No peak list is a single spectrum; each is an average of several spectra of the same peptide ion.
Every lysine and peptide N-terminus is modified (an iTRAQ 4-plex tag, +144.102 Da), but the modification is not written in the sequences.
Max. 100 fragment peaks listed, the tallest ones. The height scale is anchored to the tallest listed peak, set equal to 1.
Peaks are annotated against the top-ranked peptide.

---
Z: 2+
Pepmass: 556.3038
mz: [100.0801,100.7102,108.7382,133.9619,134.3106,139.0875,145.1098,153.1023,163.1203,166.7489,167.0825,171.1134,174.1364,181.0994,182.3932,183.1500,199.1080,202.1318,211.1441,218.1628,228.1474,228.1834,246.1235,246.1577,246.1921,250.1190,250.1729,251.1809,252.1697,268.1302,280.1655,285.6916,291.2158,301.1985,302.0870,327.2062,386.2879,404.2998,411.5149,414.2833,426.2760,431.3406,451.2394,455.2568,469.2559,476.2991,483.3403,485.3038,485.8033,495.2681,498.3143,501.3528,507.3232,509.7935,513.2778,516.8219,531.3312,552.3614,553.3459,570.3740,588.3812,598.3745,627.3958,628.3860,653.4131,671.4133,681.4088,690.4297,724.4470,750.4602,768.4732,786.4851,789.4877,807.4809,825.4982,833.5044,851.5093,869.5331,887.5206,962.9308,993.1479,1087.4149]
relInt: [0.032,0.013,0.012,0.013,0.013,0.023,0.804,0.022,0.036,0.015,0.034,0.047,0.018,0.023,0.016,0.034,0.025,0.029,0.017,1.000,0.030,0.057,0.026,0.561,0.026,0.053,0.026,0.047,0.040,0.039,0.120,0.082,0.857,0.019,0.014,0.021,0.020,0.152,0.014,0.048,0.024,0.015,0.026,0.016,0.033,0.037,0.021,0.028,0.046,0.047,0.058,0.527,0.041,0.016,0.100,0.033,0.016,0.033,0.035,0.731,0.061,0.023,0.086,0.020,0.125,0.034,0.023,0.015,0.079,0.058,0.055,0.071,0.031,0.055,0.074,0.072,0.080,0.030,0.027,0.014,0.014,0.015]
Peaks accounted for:
291.22 → y1
404.30 → y2
501.35 → y3
588.38 → y4
786.49 → y6
386.29 → y2-H2O
483.34 → y3-H2O
570.37 → y4-H2O
285.69 → y4-H2O 2+
768.47 → y6-H2O
513.28 → b4-H3PO4
145.11 → intact tag
Match: T[Phospho]PTSPLK, 60%; else TTPS[Phospho]PLK, 20%; else TT[Phospho]PSPLK, 10%

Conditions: Species sampled: Mus musculus. The data were collected using HCD fragmentation.